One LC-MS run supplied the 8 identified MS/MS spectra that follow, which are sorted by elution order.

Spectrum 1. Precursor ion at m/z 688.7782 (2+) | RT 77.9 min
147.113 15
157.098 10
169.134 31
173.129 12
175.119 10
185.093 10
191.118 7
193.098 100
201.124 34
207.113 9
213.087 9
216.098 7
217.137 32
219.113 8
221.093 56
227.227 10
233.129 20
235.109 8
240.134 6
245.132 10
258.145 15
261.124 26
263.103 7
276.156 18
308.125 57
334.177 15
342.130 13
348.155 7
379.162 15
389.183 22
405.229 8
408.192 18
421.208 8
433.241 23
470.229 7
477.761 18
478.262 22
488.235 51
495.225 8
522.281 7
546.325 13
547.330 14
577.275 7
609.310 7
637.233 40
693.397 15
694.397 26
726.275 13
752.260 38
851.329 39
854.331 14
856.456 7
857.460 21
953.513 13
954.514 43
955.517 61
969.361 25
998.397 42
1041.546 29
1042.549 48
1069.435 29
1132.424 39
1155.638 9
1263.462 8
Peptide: SGYAFVDC[+45.9877]PDEK (confidence 0.90)
Peak annotations:
147.113 15 y1
157.098 10 n/a
169.134 31 n/a
173.129 12 n/a
175.119 10 n/a
185.093 10 n/a
191.118 7 n/a
193.098 100 n/a
201.124 34 n/a
207.113 9 n/a
213.087 9 n/a
216.098 7 n/a
217.137 32 n/a
219.113 8 n/a
221.093 56 n/a
227.227 10 n/a
233.129 20 n/a
235.109 8 n/a
240.134 6 n/a
245.132 10 n/a
258.145 15 y2-H2O
261.124 26 n/a
263.103 7 n/a
276.156 18 y2
308.125 57 b3
334.177 15 n/a
342.130 13 int(PDE)
348.155 7 n/a
379.162 15 b4
389.183 22 n/a
405.229 8 n/a
408.192 18 n/a
421.208 8 n/a
433.241 23 n/a
470.229 7 y4-H2O
477.761 18 n/a
478.262 22 n/a
488.235 51 y4
495.225 8 n/a
522.281 7 n/a
546.325 13 n/a
547.330 14 n/a
577.275 7 n/a
609.310 7 n/a
637.233 40 y5
693.397 15 n/a
694.397 26 n/a
726.275 13 n/a
752.260 38 y6
851.329 39 y7
854.331 14 n/a
856.456 7 n/a
857.460 21 n/a
953.513 13 n/a
954.514 43 n/a
955.517 61 n/a
969.361 25 n/a
998.397 42 y8
1041.546 29 n/a
1042.549 48 n/a
1069.435 29 y9
1132.424 39 n/a
1155.638 9 n/a
1263.462 8 n/a
Another precursor seems to contribute: GYISPYFINTAK [z=2] - 221.09 [b2]; 334.18 [b3]; 421.21 [b4]; 433.24 [y4]; 546.33 [y5]; 693.40 [y6]; 856.46 [y7]; 953.51 [y8]

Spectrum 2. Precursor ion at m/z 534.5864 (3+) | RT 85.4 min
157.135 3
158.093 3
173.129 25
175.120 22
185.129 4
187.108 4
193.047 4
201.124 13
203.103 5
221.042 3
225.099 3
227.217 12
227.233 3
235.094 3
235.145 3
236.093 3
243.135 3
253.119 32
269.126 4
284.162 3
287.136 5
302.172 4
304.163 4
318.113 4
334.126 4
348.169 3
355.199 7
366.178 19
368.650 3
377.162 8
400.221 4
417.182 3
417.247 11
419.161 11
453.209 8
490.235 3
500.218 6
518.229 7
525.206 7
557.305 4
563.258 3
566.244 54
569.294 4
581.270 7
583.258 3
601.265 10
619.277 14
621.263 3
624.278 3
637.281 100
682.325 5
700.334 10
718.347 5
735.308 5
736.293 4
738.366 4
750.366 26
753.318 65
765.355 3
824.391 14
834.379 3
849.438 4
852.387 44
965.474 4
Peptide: DLHSQGDVIAC[+45.9877]LER (confidence 0.90)
Peak annotations:
157.135 3 int(IA-CO)
158.093 3 y1-NH3
173.129 25 n/a
175.120 22 y1
185.129 4 int(IA)
187.108 4 n/a
193.047 4 int(AC[+45.9877]-CO)
201.124 13 a2
203.103 5 n/a
221.042 3 int(AC[+45.9877])
225.099 3 int(HS)
227.217 12 n/a
227.233 3 n/a
235.094 3 n/a
235.145 3 n/a
236.093 3 n/a
243.135 3 int(LE)
253.119 32 n/a
269.126 4 n/a
284.162 3 n/a
287.136 5 y2-NH3
302.172 4 n/a
304.163 4 y2
318.113 4 n/a
334.126 4 int(IAC[+45.9877])
348.169 3 b3-H2O
355.199 7 n/a
366.178 19 b3
368.650 3 b7-NH3^2+
377.162 8 b7^2+
400.221 4 y3-NH3
417.182 3 n/a
417.247 11 y3
419.161 11 n/a
453.209 8 b4
490.235 3 n/a
500.218 6 n/a
518.229 7 n/a
525.206 7 n/a
557.305 4 n/a
563.258 3 b5-H2O
566.244 54 y4
569.294 4 n/a
581.270 7 b5
583.258 3 n/a
601.265 10 n/a
619.277 14 y5-H2O
621.263 3 b6-NH3
624.278 3 n/a
637.281 100 y5
682.325 5 n/a
700.334 10 n/a
718.347 5 n/a
735.308 5 b7-H2O
736.293 4 b7-NH3
738.366 4 n/a
750.366 26 y6
753.318 65 b7
765.355 3 n/a
824.391 14 a8
834.379 3 b8-H2O
849.438 4 y7
852.387 44 b8
965.474 4 b9

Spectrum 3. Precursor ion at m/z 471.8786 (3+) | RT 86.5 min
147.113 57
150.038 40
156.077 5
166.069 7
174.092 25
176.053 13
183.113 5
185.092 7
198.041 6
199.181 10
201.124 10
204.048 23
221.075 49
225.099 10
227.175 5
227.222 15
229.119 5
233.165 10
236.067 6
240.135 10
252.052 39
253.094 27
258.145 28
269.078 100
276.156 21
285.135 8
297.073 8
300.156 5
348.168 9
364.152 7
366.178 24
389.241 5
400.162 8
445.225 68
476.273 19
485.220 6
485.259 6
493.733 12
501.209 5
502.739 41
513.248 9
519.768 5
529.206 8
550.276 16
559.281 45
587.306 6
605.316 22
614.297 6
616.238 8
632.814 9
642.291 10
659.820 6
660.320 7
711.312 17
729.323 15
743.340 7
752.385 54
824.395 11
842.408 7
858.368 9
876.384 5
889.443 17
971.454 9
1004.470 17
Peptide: C[+45.9877]FLDHFESLEK (confidence 0.90)
Peak annotations:
147.113 57 y1
150.038 40 n/a
156.077 5 n/a
166.069 7 n/a
174.092 25 n/a
176.053 13 n/a
183.113 5 int(SL-H2O)
185.092 7 n/a
198.041 6 n/a
199.181 10 n/a
201.124 10 int(SL)
204.048 23 n/a
221.075 49 n/a
225.099 10 int(DH-CO)
227.175 5 n/a
227.222 15 n/a
229.119 5 int(LD)
233.165 10 n/a
236.067 6 n/a
240.135 10 n/a
252.052 39 n/a
253.094 27 int(DH)
258.145 28 y2-H2O
269.078 100 a2
276.156 21 y2
285.135 8 int(HF)
297.073 8 b2
300.156 5 n/a
348.168 9 n/a
364.152 7 int(FES)
366.178 24 int(LDH)
389.241 5 y3
400.162 8 int(DHF)
445.225 68 y7^2+
476.273 19 y4
485.220 6 n/a
485.259 6 n/a
493.733 12 y8-H2O^2+
501.209 5 int(HFES)
502.739 41 y8^2+
513.248 9 int(FLDH)
519.768 5 n/a
529.206 8 int(DHFE)
550.276 16 y9-H2O^2+
559.281 45 y9^2+
587.306 6 y5-H2O
605.316 22 y5
614.297 6 n/a
616.238 8 n/a
632.814 9 y10^2+
642.291 10 n/a
659.820 6 n/a
660.320 7 n/a
711.312 17 n/a
729.323 15 n/a
743.340 7 n/a
752.385 54 y6
824.395 11 n/a
842.408 7 n/a
858.368 9 n/a
876.384 5 n/a
889.443 17 y7
971.454 9 n/a
1004.470 17 y8

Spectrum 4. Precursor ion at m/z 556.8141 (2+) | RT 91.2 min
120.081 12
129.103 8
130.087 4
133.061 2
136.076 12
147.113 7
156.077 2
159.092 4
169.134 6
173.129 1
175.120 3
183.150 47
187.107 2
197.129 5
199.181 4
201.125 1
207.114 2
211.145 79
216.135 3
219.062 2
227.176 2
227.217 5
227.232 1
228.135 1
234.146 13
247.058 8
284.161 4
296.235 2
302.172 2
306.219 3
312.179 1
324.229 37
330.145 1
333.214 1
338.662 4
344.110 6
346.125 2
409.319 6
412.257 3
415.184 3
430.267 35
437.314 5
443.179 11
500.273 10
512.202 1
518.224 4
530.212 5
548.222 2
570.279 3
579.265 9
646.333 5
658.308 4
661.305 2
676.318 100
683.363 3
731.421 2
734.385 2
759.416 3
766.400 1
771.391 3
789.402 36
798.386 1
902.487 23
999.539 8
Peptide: LPLLPC[+45.9877]PVSK (confidence 0.90)
Peak annotations:
120.081 12 n/a
129.103 8 y1-H2O
130.087 4 y1-NH3
133.061 2 n/a
136.076 12 n/a
147.113 7 y1
156.077 2 n/a
159.092 4 n/a
169.134 6 int(PV-CO)
173.129 1 n/a
175.120 3 n/a
183.150 47 a2
187.107 2 int(VS)
197.129 5 int(PV)
199.181 4 int(LL-CO)
201.125 1 n/a
207.114 2 n/a
211.145 79 b2
216.135 3 y2-H2O
219.062 2 int(PC[+45.9877]-CO)
227.176 2 int(LL)
227.217 5 n/a
227.232 1 n/a
228.135 1 n/a
234.146 13 y2
247.058 8 int(PC[+45.9877])
284.161 4 int(PVS)
296.235 2 a3
302.172 2 n/a
306.219 3 b3-H2O
312.179 1 n/a
324.229 37 b3
330.145 1 y6-NH3^2+
333.214 1 y3
338.662 4 y6^2+
344.110 6 int(PC[+45.9877]P)
346.125 2 int(C[+45.9877]PV)
409.319 6 a4
412.257 3 y4-H2O
415.184 3 n/a
430.267 35 y4
437.314 5 b4
443.179 11 int(PC[+45.9877]PV)
500.273 10 y9^2+
512.202 1 n/a
518.224 4 n/a
530.212 5 int(PC[+45.9877]PVS)
548.222 2 n/a
570.279 3 int(PLLPC[+45.9877])
579.265 9 y5
646.333 5 n/a
658.308 4 y6-H2O
661.305 2 n/a
676.318 100 y6
683.363 3 b6
731.421 2 n/a
734.385 2 n/a
759.416 3 n/a
766.400 1 n/a
771.391 3 y7-H2O
789.402 36 y7
798.386 1 n/a
902.487 23 y8
999.539 8 y9

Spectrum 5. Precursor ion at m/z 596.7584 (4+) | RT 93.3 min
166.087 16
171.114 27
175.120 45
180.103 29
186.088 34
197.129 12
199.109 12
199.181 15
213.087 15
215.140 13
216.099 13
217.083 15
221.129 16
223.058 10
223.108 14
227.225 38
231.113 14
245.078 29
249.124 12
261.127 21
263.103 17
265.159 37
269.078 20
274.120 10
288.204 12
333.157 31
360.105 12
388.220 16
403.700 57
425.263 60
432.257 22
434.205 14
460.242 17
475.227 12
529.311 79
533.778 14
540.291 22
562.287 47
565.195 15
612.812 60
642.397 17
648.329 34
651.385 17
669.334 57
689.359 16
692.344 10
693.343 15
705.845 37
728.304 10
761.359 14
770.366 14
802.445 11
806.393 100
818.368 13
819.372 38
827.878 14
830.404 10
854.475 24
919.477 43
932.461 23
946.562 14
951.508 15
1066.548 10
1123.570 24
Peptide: NAFTC[+45.9877]FDEDATGFIHEDHLR (confidence 0.90)
Peak annotations:
166.087 16 n/a
171.114 27 n/a
175.120 45 y1
180.103 29 n/a
186.088 34 b2
197.129 12 n/a
199.109 12 n/a
199.181 15 n/a
213.087 15 n/a
215.140 13 n/a
216.099 13 n/a
217.083 15 int(DE-CO)
221.129 16 int(FT-CO)
223.058 10 n/a
223.108 14 n/a
227.225 38 n/a
231.113 14 int(FT-H2O)
245.078 29 int(DE)
249.124 12 int(FT)
261.127 21 n/a
263.103 17 int(FD)
265.159 37 n/a
269.078 20 n/a
274.120 10 n/a
288.204 12 y2
333.157 31 b3
360.105 12 int(DED)
388.220 16 n/a
403.700 57 y6^2+
425.263 60 y3
432.257 22 n/a
434.205 14 b4
460.242 17 y7^2+
475.227 12 n/a
529.311 79 n/a
533.778 14 y8^2+
540.291 22 y4
562.287 47 y9^2+
565.195 15 b5-H2O
612.812 60 y10^2+
642.397 17 n/a
648.329 34 y11^2+
651.385 17 n/a
669.334 57 y5
689.359 16 n/a
692.344 10 n/a
693.343 15 n/a
705.845 37 y12^2+
728.304 10 n/a
761.359 14 y13-H2O^2+
770.366 14 y13^2+
802.445 11 n/a
806.393 100 y6
818.368 13 n/a
819.372 38 y14-NH3^2+
827.878 14 y14^2+
830.404 10 n/a
854.475 24 n/a
919.477 43 y7
932.461 23 n/a
946.562 14 n/a
951.508 15 n/a
1066.548 10 y8
1123.570 24 y9

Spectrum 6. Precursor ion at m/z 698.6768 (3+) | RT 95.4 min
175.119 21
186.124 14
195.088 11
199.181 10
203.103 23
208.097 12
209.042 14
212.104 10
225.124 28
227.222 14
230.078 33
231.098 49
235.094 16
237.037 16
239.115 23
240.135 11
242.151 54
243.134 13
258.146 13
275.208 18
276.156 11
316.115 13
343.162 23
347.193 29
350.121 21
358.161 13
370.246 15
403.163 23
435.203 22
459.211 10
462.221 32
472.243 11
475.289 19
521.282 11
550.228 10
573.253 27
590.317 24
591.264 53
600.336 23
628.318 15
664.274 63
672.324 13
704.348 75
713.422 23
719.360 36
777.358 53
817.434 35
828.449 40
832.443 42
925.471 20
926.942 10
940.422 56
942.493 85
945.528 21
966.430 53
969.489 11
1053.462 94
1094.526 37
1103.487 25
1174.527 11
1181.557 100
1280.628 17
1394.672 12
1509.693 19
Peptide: IQTELDNVSC[+45.9877]LLEDAEKK (confidence 0.90)
Peak annotations:
175.119 21 n/a
186.124 14 n/a
195.088 11 n/a
199.181 10 n/a
203.103 23 n/a
208.097 12 n/a
209.042 14 n/a
212.104 10 n/a
225.124 28 b2-NH3
227.222 14 n/a
230.078 33 n/a
231.098 49 n/a
235.094 16 n/a
237.037 16 n/a
239.115 23 n/a
240.135 11 n/a
242.151 54 b2
243.134 13 n/a
258.146 13 n/a
275.208 18 y2
276.156 11 n/a
316.115 13 int(EDA)
343.162 23 int(LDN)
347.193 29 n/a
350.121 21 int(SC[+45.9877]L)
358.161 13 int(ELD)
370.246 15 n/a
403.163 23 n/a
435.203 22 n/a
459.211 10 int(TELD)
462.221 32 n/a
472.243 11 b4
475.289 19 y4
521.282 11 n/a
550.228 10 n/a
573.253 27 n/a
590.317 24 y5
591.264 53 n/a
600.336 23 n/a
628.318 15 n/a
664.274 63 n/a
672.324 13 n/a
704.348 75 n/a
713.422 23 n/a
719.360 36 y6
777.358 53 n/a
817.434 35 n/a
828.449 40 n/a
832.443 42 y7
925.471 20 n/a
926.942 10 y16^2+
940.422 56 n/a
942.493 85 n/a
945.528 21 y8
966.430 53 n/a
969.489 11 n/a
1053.462 94 n/a
1094.526 37 y9
1103.487 25 n/a
1174.527 11 n/a
1181.557 100 y10
1280.628 17 y11
1394.672 12 y12
1509.693 19 y13

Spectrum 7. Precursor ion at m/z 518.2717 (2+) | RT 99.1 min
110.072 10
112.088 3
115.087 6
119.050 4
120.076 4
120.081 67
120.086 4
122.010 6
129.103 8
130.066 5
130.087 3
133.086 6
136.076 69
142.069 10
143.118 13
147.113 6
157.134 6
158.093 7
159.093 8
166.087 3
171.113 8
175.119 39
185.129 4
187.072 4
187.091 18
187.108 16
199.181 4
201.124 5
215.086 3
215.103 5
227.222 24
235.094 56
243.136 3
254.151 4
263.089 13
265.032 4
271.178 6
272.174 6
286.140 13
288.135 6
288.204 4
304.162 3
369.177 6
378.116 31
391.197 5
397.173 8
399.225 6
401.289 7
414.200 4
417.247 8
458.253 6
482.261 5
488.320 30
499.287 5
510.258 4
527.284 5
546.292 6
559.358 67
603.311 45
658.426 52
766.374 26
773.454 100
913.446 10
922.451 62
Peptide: LC[+45.9877]DVASLLR (confidence 0.90)
Peak annotations:
110.072 10 n/a
112.088 3 imm(R-NH3)
115.087 6 n/a
119.050 4 n/a
120.076 4 n/a
120.081 67 n/a
120.086 4 n/a
122.010 6 n/a
129.103 8 n/a
130.066 5 n/a
130.087 3 n/a
133.086 6 n/a
136.076 69 n/a
142.069 10 n/a
143.118 13 int(VA-CO)
147.113 6 n/a
157.134 6 n/a
158.093 7 y1-NH3
159.093 8 n/a
166.087 3 n/a
171.113 8 int(VA)
175.119 39 y1
185.129 4 n/a
187.072 4 n/a
187.091 18 n/a
187.108 16 int(DV-CO)
199.181 4 n/a
201.124 5 int(SL)
215.086 3 n/a
215.103 5 int(DV)
227.222 24 n/a
235.094 56 a2
243.136 3 n/a
254.151 4 n/a
263.089 13 b2
265.032 4 int(C[+45.9877]D)
271.178 6 y2-NH3
272.174 6 n/a
286.140 13 int(DVA)
288.135 6 n/a
288.204 4 y2
304.162 3 n/a
369.177 6 n/a
378.116 31 b3
391.197 5 n/a
397.173 8 n/a
399.225 6 n/a
401.289 7 y3
414.200 4 n/a
417.247 8 n/a
458.253 6 n/a
482.261 5 n/a
488.320 30 y4
499.287 5 n/a
510.258 4 n/a
527.284 5 n/a
546.292 6 n/a
559.358 67 y5
603.311 45 n/a
658.426 52 y6
766.374 26 n/a
773.454 100 y7
913.446 10 n/a
922.451 62 y8

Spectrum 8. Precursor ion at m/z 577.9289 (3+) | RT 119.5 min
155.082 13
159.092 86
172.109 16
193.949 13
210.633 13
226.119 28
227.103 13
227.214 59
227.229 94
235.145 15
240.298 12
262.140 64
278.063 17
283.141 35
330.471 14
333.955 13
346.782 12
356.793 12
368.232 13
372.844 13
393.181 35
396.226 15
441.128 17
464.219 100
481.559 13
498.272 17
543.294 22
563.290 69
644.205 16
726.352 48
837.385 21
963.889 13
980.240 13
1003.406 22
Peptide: GPQLFWC[+45.9877]QYVAMDK (confidence 0.90)
Peak annotations:
155.082 13 b2
159.092 86 imm(W)
172.109 16 n/a
193.949 13 n/a
210.633 13 n/a
226.119 28 int(PQ)
227.103 13 n/a
227.214 59 n/a
227.229 94 n/a
235.145 15 n/a
240.298 12 n/a
262.140 64 y2
278.063 17 int(C[+45.9877]Q)
283.141 35 b3
330.471 14 n/a
333.955 13 n/a
346.782 12 n/a
356.793 12 n/a
368.232 13 a4
372.844 13 n/a
393.181 35 y3
396.226 15 b4
441.128 17 int(C[+45.9877]QY)
464.219 100 y4
481.559 13 n/a
498.272 17 n/a
543.294 22 b5
563.290 69 y5
644.205 16 n/a
726.352 48 y6
837.385 21 y7-NH3
963.889 13 n/a
980.240 13 n/a
1003.406 22 y8

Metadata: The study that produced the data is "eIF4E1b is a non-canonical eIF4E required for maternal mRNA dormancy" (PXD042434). Material from Danio rerio was analysed. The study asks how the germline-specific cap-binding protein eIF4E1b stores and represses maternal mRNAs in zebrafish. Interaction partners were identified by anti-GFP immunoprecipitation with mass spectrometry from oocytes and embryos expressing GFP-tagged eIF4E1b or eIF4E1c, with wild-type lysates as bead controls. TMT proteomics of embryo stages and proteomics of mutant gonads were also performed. The sample was digested using trypsin. Fragmented by HCD.